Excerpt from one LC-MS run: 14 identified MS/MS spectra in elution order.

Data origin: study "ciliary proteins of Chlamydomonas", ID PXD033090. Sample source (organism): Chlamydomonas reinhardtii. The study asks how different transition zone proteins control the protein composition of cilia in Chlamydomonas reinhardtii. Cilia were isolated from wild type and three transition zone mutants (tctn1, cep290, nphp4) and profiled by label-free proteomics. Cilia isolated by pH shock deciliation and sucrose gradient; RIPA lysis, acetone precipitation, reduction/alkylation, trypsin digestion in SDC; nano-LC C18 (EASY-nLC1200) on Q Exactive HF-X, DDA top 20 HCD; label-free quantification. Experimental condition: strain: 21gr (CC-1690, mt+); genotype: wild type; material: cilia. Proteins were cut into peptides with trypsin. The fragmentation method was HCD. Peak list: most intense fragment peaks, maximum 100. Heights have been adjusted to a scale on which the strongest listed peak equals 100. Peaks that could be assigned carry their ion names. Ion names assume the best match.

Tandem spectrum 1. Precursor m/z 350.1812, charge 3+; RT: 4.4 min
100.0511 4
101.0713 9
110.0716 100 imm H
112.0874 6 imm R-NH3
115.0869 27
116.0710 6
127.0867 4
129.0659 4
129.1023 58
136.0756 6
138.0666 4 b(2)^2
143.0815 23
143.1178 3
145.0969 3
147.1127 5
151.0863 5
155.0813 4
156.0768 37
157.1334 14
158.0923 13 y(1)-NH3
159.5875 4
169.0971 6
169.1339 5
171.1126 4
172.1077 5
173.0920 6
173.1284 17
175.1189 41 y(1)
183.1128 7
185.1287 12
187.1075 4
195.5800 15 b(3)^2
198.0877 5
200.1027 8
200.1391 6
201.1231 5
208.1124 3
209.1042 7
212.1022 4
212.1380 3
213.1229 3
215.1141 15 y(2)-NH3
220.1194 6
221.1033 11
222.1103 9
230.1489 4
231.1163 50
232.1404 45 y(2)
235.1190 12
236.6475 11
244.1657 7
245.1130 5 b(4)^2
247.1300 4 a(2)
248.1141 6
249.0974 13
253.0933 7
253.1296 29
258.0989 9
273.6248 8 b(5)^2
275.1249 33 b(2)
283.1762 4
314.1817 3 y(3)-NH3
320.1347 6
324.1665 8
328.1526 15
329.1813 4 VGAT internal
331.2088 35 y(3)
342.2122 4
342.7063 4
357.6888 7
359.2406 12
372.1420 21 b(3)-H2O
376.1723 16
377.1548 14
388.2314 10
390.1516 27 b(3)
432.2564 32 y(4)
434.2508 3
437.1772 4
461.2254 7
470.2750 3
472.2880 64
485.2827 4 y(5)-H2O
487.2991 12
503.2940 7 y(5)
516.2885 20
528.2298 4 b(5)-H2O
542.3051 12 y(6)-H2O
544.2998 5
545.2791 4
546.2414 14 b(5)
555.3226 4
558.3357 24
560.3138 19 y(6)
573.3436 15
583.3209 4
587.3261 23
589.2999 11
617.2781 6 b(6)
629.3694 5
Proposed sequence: HHDVGATVGR
How sure: 99%
Other possibilities: none close
PTMs: none
Chemical formula: C43H69N17O14
Precursor error: +0.7 ppm
Cleavages seen: 8 of 9
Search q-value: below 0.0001

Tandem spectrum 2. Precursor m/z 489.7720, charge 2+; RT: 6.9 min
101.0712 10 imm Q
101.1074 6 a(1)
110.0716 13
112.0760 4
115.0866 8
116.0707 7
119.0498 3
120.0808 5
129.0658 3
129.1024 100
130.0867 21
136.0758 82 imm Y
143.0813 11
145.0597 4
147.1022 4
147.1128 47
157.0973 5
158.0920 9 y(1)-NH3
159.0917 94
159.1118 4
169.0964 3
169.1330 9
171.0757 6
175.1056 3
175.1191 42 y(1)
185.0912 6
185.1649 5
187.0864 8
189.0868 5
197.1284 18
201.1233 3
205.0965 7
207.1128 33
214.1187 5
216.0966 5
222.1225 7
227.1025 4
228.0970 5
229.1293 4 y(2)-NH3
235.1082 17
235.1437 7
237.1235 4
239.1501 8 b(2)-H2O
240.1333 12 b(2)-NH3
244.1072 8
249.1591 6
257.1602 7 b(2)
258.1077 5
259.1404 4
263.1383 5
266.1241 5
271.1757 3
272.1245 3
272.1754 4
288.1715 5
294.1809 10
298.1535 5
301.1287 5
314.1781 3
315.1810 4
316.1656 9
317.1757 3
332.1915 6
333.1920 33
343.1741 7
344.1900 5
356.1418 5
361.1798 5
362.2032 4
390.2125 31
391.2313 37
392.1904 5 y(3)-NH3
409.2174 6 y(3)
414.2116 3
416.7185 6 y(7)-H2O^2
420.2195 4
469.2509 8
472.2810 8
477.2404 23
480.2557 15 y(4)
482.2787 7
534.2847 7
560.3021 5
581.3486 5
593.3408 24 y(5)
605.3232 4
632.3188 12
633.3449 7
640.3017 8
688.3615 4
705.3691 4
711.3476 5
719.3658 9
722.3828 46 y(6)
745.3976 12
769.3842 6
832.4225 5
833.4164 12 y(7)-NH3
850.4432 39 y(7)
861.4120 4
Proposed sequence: KQELAYAR
How sure: 99%
Other possibilities: none close
PTMs: none
Chemical formula: C43H71N13O13
Precursor error: +0.0 ppm
Cleavages seen: 6 of 7
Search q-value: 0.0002

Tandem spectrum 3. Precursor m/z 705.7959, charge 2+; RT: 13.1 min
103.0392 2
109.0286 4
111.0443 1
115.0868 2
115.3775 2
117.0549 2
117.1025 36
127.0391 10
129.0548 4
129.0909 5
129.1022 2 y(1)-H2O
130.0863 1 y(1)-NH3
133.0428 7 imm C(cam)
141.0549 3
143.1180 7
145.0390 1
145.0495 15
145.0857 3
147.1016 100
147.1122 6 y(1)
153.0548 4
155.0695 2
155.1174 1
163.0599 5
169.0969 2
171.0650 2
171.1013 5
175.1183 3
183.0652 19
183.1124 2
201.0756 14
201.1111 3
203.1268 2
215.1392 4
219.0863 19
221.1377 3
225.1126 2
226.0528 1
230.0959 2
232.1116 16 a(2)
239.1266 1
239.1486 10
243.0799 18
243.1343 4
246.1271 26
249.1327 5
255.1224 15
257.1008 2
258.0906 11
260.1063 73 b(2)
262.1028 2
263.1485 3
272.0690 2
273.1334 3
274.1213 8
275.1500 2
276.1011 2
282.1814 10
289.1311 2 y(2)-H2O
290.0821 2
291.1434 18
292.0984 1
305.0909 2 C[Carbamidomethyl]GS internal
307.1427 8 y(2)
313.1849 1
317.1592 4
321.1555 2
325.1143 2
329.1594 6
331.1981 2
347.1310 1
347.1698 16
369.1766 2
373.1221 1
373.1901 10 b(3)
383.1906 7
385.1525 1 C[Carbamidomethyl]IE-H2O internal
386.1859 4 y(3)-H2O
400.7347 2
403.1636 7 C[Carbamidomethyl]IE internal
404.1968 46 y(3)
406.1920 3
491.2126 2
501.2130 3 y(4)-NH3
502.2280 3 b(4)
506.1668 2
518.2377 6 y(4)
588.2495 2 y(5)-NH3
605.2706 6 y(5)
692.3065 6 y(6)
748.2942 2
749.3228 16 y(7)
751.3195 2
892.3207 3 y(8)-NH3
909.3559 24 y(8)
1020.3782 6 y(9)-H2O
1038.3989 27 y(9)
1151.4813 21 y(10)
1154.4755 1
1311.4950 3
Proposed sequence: VC[Carbamidomethyl]IEC[Carbamidomethyl]GSSNPC[Carbamidomethyl]K
How sure: 99%
Other possibilities: none close
PTMs: carbamidomethylation on C2, carbamidomethylation on C5 and carbamidomethylation on C11
Chemical formula: C54H91N17O21S3
Precursor error: +2.5 ppm
Cleavages seen: 10 of 11
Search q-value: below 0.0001

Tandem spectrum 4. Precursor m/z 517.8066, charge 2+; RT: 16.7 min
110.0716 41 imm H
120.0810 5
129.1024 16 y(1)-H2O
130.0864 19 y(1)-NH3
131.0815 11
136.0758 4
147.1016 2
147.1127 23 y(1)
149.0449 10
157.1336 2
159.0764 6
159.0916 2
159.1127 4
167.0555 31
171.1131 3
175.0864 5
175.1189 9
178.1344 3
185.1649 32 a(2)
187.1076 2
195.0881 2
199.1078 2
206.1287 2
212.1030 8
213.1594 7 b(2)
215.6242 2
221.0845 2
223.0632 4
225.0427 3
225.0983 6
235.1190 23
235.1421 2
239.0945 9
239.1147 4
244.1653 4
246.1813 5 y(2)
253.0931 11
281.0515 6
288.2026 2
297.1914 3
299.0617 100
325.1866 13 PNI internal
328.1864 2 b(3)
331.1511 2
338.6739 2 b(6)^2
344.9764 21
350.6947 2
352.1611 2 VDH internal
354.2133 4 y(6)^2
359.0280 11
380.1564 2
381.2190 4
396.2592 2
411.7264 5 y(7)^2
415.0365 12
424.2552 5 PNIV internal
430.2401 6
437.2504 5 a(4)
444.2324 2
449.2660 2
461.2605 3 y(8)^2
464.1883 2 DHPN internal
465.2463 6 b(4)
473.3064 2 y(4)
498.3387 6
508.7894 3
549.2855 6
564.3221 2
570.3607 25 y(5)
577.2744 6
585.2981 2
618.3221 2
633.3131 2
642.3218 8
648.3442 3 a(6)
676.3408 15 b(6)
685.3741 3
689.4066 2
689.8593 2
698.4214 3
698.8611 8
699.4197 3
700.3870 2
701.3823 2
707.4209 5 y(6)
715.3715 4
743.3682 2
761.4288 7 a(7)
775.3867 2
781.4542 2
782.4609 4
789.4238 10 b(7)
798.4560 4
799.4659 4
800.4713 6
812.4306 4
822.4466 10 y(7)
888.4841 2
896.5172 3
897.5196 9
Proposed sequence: LVDHPNIVK
How sure: 99%
Other possibilities: none close
PTMs: none
Chemical formula: C47H79N13O13
Precursor error: +6.4 ppm
Cleavages seen: 8 of 8
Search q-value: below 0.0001
Probably co-isolated: HPTAEPLLR/2 at m/z 517.29, with y(1) 175.1189, b(2) 235.1190, y(2) 288.2026, y(4) 498.3387, y(6) 698.4214, y(7) 799.4659, y(8) 896.5172

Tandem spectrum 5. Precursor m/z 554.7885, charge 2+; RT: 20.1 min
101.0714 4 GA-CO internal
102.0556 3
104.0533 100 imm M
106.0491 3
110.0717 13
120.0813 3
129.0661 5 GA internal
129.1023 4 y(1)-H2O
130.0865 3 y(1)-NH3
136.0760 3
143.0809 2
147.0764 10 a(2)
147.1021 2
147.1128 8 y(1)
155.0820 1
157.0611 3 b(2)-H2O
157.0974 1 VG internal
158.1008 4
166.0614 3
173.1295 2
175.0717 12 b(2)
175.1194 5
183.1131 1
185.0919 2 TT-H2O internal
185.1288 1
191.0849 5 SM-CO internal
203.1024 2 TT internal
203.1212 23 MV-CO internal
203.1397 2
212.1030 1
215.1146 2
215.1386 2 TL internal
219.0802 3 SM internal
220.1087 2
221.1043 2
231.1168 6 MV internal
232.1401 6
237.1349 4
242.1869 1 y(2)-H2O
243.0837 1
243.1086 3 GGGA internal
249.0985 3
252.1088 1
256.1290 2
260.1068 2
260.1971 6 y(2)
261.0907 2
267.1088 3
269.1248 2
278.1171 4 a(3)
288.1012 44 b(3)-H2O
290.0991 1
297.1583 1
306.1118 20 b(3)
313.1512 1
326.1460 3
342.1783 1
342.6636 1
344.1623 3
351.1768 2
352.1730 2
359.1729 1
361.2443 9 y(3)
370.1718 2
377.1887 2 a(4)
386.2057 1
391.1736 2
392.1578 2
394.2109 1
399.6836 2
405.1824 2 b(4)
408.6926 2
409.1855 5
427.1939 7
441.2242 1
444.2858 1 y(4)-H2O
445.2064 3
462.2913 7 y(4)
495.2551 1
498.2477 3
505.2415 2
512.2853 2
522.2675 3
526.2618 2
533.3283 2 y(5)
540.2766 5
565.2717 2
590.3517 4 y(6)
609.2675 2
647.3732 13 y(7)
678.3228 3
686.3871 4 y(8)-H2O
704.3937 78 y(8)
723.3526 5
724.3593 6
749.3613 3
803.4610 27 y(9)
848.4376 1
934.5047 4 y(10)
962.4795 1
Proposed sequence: SSMVGGGATTLK
How sure: 99%
Other possibilities: none close
PTMs: none
Chemical formula: C45H81N13O17S
Precursor error: +2.7 ppm
Cleavages seen: 10 of 11
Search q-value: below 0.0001

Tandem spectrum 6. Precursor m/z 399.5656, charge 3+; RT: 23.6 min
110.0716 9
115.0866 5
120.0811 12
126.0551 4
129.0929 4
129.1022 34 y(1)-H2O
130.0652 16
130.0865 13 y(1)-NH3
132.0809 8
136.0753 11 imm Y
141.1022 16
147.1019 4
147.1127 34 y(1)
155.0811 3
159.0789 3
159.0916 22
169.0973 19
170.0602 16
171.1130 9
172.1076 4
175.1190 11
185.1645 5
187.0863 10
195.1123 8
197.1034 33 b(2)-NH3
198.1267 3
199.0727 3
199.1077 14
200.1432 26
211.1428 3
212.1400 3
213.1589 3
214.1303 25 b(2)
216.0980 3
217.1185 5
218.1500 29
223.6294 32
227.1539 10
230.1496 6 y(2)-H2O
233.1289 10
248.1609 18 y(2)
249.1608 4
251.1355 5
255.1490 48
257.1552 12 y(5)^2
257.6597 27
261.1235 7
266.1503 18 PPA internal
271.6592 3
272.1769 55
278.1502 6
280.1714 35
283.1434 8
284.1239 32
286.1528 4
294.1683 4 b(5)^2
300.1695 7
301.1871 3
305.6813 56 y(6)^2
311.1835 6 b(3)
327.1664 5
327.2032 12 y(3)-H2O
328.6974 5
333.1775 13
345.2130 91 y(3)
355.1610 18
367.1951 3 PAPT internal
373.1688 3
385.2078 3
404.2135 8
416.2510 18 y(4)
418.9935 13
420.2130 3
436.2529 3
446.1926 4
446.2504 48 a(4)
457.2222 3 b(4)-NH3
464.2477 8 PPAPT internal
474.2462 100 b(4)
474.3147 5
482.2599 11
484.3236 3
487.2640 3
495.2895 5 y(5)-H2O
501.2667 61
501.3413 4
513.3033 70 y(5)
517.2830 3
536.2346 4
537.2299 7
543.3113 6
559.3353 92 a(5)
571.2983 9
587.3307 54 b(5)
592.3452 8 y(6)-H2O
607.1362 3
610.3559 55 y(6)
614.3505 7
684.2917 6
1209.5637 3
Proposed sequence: GRPYIPPAPTK
How sure: 99%
Other possibilities: none close
PTMs: none
Chemical formula: C56H89N15O14
Precursor error: +3.0 ppm
Cleavages seen: 9 of 10
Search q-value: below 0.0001

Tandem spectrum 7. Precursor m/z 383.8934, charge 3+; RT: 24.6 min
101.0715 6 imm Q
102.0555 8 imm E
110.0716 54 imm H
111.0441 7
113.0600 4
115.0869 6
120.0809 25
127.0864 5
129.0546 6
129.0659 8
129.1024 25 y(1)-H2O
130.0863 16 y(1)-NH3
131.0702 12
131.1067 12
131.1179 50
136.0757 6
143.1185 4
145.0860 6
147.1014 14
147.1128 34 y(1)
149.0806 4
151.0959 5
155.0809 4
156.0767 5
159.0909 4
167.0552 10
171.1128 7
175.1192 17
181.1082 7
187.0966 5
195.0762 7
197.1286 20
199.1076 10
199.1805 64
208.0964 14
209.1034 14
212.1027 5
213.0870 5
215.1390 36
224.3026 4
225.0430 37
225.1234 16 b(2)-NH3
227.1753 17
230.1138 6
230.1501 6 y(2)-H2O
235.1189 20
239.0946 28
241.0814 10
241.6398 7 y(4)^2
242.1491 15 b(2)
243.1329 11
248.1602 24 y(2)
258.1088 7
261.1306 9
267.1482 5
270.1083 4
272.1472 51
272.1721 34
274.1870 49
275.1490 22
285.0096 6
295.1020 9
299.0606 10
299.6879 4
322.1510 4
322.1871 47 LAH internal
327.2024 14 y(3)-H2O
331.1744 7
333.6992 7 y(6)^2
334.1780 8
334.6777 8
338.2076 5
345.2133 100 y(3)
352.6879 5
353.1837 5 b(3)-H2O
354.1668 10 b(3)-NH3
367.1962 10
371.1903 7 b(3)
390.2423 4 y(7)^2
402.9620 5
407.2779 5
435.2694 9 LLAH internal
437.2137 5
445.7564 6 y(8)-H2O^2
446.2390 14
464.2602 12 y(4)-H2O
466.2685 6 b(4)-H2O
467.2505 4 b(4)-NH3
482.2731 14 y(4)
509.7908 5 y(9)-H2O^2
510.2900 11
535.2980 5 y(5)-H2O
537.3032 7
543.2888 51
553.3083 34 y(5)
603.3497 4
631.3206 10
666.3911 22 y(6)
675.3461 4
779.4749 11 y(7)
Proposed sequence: LQELLAHPTK
How sure: 98%
Other possibilities: none close
PTMs: none
Chemical formula: C52H88N14O15
Precursor error: +2.6 ppm
Cleavages seen: 8 of 9
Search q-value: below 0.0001

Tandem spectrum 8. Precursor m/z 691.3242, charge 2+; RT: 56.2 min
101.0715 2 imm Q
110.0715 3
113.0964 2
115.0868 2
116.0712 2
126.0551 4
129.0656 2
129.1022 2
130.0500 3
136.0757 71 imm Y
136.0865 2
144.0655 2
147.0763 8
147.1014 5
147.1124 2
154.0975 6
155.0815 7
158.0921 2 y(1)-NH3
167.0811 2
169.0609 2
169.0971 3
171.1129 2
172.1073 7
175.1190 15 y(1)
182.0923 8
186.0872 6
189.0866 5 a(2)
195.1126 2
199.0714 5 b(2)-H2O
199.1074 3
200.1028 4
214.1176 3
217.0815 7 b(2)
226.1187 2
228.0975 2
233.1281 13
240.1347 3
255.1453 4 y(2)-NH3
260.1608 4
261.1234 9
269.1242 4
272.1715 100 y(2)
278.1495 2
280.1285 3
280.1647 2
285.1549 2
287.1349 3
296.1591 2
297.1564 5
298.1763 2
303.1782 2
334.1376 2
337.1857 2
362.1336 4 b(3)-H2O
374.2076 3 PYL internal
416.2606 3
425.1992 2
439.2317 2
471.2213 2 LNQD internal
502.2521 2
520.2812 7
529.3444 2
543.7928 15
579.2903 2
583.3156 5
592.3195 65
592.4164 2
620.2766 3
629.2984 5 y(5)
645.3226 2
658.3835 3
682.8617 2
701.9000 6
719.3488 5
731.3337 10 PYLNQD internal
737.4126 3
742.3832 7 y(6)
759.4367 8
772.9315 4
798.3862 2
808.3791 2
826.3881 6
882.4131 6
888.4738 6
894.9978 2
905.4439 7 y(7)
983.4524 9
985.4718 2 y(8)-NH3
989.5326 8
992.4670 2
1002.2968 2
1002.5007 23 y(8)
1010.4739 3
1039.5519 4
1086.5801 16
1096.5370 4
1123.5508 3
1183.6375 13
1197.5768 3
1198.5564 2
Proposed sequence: DTYPYLNQDPR
How sure: 99%
Other possibilities: none close
PTMs: none
Chemical formula: C61H88N16O21
Precursor error: +2.1 ppm
Cleavages seen: 7 of 10
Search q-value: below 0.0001
Probably co-isolated: QAPPTETEILQR/2 at m/z 691.87, with b(2) 200.1028, b(3) 297.1564, y(2) 303.1782, y(3) 416.2606, y(4) 529.3444, y(5) 658.3835, y(6) 759.4367, y(7) 888.4738, y(9) 1086.5801, y(10) 1183.6375

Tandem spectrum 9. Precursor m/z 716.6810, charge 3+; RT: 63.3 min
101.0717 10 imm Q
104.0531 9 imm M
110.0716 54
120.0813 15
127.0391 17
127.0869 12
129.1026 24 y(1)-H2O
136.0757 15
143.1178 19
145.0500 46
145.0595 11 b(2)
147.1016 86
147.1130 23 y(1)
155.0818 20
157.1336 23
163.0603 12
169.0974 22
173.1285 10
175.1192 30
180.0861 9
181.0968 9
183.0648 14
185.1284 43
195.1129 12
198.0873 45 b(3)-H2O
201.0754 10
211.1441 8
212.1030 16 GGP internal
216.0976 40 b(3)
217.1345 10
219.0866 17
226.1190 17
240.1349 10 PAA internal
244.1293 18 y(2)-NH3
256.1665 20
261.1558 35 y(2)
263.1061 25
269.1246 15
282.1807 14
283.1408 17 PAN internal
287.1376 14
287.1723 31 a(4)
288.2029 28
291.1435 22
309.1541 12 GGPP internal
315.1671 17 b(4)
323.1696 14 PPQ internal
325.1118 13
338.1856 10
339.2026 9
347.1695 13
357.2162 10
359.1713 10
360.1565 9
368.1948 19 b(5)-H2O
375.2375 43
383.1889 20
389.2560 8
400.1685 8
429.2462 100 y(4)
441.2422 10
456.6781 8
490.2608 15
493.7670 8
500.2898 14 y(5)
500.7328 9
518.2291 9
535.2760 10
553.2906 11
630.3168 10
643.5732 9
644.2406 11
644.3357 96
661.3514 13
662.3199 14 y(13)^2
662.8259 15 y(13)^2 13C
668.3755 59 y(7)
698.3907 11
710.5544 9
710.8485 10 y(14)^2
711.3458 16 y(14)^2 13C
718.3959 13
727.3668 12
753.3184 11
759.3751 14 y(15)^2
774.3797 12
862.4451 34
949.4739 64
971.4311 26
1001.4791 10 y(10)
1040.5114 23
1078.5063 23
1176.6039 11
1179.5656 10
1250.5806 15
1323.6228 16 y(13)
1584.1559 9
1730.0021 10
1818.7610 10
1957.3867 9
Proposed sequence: GSAVAMGGPPPPQAM[Oxidation]DPAAPANK
How sure: 99%
Other possibilities: none close
PTMs: oxidation on M15
Chemical formula: C91H146N26O30S2
Precursor error: +3.4 ppm
Cleavages seen: 12 of 22
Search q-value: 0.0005

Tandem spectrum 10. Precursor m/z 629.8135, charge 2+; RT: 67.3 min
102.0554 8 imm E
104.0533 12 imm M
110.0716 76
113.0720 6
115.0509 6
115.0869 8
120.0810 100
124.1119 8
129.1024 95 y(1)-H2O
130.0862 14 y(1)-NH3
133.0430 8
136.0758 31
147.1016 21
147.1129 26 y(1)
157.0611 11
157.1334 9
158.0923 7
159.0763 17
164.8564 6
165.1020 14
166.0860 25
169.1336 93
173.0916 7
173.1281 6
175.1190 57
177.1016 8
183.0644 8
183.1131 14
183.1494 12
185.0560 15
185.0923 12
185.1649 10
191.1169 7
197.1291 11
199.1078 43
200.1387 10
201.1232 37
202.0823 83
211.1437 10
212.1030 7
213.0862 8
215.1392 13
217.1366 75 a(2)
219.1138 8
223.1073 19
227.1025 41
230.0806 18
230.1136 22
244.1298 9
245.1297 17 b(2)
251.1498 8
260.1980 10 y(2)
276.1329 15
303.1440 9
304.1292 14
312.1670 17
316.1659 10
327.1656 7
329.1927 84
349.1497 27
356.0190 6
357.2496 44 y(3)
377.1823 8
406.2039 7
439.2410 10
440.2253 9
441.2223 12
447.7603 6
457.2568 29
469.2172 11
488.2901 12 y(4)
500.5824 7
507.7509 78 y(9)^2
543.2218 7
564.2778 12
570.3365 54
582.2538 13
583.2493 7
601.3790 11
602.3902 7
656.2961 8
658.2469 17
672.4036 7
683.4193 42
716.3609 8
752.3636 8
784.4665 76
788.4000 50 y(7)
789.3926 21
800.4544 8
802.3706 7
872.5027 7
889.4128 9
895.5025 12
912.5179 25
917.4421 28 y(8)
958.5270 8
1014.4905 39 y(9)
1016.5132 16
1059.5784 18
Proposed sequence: LMPEGENMPLK
How sure: 99%
Other possibilities: none close
PTMs: none
Chemical formula: C54H91N13O17S2
Precursor error: +2.2 ppm
Cleavages seen: 7 of 10
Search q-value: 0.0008

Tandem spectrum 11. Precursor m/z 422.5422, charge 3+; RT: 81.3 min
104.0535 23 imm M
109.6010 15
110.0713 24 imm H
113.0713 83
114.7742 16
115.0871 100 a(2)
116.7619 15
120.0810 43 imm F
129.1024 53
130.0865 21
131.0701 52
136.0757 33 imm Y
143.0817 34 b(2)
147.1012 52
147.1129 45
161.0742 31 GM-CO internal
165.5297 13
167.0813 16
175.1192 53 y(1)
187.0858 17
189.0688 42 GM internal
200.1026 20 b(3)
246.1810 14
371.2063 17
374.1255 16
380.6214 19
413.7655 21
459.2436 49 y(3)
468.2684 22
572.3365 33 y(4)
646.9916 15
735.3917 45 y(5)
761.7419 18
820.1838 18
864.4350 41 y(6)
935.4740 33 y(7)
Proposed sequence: AAGMAEYLFHR
How sure: 99%
Other possibilities: none close
PTMs: none
Chemical formula: C57H84N16O15S
Precursor error: +2.0 ppm
Cleavages seen: 8 of 10
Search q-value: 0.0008

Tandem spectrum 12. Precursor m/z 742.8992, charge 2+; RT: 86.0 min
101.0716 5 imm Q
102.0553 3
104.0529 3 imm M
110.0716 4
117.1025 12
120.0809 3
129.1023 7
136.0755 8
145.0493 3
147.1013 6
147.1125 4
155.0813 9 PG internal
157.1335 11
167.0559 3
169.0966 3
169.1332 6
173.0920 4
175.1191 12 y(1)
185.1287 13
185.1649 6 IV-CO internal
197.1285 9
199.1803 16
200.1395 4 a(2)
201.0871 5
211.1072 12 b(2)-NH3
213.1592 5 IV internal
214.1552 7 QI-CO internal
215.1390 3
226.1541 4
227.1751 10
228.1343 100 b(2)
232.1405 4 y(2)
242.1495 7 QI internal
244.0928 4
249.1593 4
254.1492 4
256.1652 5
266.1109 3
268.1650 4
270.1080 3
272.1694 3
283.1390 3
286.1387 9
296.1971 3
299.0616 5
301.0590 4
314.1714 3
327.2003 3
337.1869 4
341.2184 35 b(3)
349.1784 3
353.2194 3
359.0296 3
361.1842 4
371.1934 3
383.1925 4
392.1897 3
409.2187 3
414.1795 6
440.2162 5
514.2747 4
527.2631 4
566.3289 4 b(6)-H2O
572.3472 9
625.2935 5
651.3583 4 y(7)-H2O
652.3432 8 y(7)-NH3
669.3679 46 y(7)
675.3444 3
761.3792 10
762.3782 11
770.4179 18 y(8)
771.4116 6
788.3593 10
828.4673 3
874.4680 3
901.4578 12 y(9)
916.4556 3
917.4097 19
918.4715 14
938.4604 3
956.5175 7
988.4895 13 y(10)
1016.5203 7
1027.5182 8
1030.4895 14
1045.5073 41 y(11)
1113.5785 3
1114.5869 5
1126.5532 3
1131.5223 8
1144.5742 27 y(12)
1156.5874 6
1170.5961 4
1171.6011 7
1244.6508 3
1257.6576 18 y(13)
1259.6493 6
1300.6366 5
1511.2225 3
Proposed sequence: VQIVGSMTPPGSVGR
How sure: 99%
Other possibilities: none close
PTMs: none
Chemical formula: C63H109N19O20S
Precursor error: +1.4 ppm
Cleavages seen: 9 of 14
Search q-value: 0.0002

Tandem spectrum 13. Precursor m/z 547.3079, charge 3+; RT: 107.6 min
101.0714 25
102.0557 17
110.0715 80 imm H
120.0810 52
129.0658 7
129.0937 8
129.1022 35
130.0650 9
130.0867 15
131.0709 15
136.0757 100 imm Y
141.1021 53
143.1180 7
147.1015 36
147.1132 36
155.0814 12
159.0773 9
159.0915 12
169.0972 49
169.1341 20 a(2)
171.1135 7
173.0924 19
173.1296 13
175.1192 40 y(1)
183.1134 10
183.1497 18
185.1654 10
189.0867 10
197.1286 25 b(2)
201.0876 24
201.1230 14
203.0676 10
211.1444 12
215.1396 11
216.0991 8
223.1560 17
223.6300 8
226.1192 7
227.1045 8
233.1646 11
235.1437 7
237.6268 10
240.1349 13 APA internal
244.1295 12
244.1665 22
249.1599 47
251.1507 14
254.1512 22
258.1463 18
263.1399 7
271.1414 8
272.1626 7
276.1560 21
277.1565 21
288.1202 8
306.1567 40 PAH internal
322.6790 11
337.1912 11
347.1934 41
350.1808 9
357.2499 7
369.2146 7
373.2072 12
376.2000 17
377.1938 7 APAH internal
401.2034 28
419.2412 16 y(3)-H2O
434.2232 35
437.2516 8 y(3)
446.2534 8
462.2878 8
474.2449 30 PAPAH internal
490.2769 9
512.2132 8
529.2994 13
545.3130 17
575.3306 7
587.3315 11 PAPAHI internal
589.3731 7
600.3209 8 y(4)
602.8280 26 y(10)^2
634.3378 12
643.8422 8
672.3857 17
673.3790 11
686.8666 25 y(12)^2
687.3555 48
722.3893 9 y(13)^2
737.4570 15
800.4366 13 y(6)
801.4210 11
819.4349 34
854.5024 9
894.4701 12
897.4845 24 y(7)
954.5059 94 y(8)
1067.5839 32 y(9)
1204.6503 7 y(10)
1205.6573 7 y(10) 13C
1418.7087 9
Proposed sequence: VPAPAHIGPLSYVYR
How sure: 90%
Other possibilities: none close
PTMs: none
Chemical formula: C78H118N20O19
Precursor error: +8.3 ppm
Cleavages seen: 10 of 14
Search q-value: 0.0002

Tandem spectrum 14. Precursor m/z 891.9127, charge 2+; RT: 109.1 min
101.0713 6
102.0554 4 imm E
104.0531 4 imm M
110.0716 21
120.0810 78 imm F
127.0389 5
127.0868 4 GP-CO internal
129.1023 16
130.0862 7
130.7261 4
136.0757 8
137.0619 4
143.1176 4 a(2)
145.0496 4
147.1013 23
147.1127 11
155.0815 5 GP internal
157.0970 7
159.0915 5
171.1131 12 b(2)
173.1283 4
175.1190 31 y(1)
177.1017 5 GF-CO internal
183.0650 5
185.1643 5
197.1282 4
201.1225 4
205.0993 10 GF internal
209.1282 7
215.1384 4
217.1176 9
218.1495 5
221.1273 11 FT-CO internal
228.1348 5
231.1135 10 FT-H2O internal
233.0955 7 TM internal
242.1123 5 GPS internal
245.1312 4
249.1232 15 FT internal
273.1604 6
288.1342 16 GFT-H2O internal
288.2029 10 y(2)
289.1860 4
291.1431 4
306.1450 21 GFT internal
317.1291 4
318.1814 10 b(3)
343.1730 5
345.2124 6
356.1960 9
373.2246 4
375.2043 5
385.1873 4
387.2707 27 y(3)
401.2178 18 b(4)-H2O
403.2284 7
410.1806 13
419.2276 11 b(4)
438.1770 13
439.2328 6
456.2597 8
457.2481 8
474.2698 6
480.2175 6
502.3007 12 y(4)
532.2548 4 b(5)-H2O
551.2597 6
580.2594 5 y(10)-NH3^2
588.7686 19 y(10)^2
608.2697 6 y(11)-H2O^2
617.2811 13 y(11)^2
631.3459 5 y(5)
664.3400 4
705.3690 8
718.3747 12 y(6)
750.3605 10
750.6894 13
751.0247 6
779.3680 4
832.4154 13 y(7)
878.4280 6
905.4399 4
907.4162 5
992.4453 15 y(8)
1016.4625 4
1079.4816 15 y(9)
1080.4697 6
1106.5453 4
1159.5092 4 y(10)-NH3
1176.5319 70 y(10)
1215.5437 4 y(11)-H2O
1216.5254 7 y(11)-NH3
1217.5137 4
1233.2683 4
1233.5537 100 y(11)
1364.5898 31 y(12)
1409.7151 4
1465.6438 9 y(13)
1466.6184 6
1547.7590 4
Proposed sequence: LGFTMGPSC[Carbamidomethyl]NSEDVLR
How sure: 99%
Other possibilities: none close
PTMs: carbamidomethylation on C9
Chemical formula: C74H119N21O26S2
Precursor error: +1.8 ppm
Cleavages seen: 14 of 15
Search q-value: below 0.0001